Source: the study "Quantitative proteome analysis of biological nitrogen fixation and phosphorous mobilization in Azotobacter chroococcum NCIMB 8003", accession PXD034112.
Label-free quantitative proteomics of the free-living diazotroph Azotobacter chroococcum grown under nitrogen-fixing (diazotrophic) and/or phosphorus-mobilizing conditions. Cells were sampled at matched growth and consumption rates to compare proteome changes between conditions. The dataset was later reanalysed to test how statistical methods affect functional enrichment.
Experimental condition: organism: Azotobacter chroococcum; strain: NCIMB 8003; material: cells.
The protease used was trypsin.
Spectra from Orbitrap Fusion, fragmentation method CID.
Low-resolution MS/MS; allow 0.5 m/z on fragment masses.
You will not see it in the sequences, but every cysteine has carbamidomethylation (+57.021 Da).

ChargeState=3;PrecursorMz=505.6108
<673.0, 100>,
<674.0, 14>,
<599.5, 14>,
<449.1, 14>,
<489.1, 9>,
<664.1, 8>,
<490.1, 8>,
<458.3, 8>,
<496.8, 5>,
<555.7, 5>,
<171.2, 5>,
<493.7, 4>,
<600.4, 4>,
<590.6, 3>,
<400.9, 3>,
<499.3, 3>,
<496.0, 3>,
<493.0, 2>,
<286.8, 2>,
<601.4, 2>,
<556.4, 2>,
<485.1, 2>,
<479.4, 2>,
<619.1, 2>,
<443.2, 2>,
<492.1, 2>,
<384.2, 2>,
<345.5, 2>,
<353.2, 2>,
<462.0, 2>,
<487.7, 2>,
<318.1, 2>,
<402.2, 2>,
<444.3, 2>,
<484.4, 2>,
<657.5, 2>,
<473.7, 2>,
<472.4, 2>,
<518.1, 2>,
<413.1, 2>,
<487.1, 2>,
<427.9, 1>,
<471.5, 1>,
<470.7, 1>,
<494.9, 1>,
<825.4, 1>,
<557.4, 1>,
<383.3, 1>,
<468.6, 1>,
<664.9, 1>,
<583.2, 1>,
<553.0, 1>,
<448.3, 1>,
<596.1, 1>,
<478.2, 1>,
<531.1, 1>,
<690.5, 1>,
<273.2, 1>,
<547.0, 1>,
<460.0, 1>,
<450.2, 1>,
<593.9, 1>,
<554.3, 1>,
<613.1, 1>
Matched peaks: 384.2 (y7(2+)), 499.3 (y9(2+) +TE), 599.5 (y11(2+) +SL), 673.0 (y12(2+) +F), 171.2 (b2 +AV), 664.1 (y12-H2O(2+)), 449.1 (y8(2+) or y12(3+))
Proposed peptide: AVFSLTEHADGLVR (prob. 99%)
Formula: C67H107N19O21; Precursor mass error: +14.3 ppm; Cleavages seen: 4 of 13